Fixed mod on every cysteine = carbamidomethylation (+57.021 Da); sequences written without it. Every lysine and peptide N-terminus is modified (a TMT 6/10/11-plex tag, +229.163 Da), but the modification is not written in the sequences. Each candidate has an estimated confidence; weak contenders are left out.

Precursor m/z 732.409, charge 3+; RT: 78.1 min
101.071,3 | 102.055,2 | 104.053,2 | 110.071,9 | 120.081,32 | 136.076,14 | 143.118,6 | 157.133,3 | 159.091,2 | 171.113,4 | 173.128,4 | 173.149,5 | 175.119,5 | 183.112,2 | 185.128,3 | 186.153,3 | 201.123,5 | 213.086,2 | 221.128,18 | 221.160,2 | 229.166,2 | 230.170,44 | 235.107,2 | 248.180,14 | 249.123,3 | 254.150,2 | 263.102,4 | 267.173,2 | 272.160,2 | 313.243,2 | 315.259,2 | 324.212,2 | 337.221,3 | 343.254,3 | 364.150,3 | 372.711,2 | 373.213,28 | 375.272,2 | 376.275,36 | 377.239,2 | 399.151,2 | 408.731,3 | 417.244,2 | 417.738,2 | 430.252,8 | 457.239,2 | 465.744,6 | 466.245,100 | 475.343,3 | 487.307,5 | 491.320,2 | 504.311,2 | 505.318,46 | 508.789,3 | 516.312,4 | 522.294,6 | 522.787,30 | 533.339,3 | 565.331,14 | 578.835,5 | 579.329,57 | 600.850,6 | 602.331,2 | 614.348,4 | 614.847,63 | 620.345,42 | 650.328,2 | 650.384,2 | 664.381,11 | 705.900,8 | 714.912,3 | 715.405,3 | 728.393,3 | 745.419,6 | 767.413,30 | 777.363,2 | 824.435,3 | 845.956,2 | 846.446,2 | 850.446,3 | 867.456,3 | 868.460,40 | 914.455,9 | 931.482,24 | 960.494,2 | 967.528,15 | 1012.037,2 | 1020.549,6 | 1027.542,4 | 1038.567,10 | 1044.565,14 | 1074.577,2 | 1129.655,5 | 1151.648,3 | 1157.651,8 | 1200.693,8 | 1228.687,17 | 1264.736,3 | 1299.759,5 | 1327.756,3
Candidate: FRPDADILAVTFDEK
Confidence in the match: almost certain, 99%
Mods: only the fixed ones
Elemental formula: C95[13C]8H161N21[15N]2O29
Calculated monoisotopic mass: 2194.2040 Da
Bond coverage: 13 of 14
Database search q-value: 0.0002
Order not shown by the fragments: P3-D4
Assignments:
y(1) +K 376.28
y(2) +E 505.32
y(3) +D 620.35
y(4) +F 767.41
y(5) +T 868.46
y(6) +V 967.53
y(7) +A 1038.57
y(8) +L 1151.65
y(9) +I 1264.74
b(1) +F 377.24
b(2) +R 533.34
b(2)++ 267.17
b(4) +PD 745.42
b(4)++ 373.21
b(5)++ +A 408.73
b(6) +D 931.48
b(6)++ 466.25
b(7) +I 1044.57
b(7)++ 522.79
b(8) +L 1157.65
b(8)++ 579.33
b(9) +A 1228.69
b(9)++ 614.85
b(10) +V 1327.76
b(10)++ 664.38
b(11)++ +T 714.91
b(13)++ +FD 845.96
y(2)-H2O 487.31
y(3)-H2O 602.33
y(5)-H2O 850.45
y(7)-H2O 1020.55
b(2)-NH3 516.31
b(4)-NH3 728.39
b(6)-NH3 914.46
b(6)-H2O++ 457.24
b(7)-NH3 1027.54
b(11)-H2O++ 705.90
a(8) 1129.66
a(9) 1200.69
a(10) 1299.76
int AV-CO 143.12
int LA-CO 157.13
int AV 171.11
int VT-CO 173.13
int VT-H2O 183.11
int LA 185.13
int VT 201.12
int PD 213.09
int TF-CO 221.13
int FD-CO 235.11
int TF 249.12
int AVT-H2O 254.15
int FD 263.10
int AVT 272.16
int TFD 364.15
int PDAD 399.15
E immonium 102.06
F immonium 120.08
intact tag 230.17

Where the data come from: The peptides come from proteins digested with trypsin. For these measurements the instrument was Q Exactive and fragmentation was done by HCD.